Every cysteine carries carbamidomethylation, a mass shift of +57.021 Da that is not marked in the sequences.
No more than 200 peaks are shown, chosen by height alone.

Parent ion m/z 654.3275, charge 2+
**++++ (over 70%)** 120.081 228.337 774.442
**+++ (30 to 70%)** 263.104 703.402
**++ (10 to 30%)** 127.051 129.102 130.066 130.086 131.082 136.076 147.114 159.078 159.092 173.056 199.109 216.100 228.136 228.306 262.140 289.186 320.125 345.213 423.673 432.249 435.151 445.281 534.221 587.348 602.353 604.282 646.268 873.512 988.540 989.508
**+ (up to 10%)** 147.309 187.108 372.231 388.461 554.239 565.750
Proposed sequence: GDFDVATGLGIDK - 99%
Precursor mass error: -0.0 ppm; Intensity explained: 58%; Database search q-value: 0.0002; Protein match: Outer membrane cobalamin receptor protein (NCTC10529_01356, A0AAX2J408); Observed mass: 1306.640 Da
Peaks accounted for:
| m/z | ion |
|---|---|
| 120.081 | imm(F) |
| 774.442 | y8 |
| 263.104 | DF internal |
| 703.402 | y7 |
| 147.114 | y1 |
| 873.512 | y9 |
| 129.102 | y1-H2O |
| 988.540 | y10 |
| 228.136 | GLG internal |
| 602.353 | y6 |
| 131.082 | TG-CO internal |
| 262.140 | y2 |
| 432.249 | y4 |
| 435.151 | b4 |
| 320.125 | b3 |
| 130.086 | y1-NH3 |
| 534.221 | b5 |
| 159.078 | TG internal |
| 173.056 | b2 |

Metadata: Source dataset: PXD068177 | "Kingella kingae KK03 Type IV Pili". The origin of the sample is Kingella kingae PYKK081. Experimental condition: strain: KK03; genotype: wild type; material: purified type IV pili; medium: chocolate agar. For digestion, trypsin was used. Tandem mass spectra were obtained on Orbitrap Exploris 480.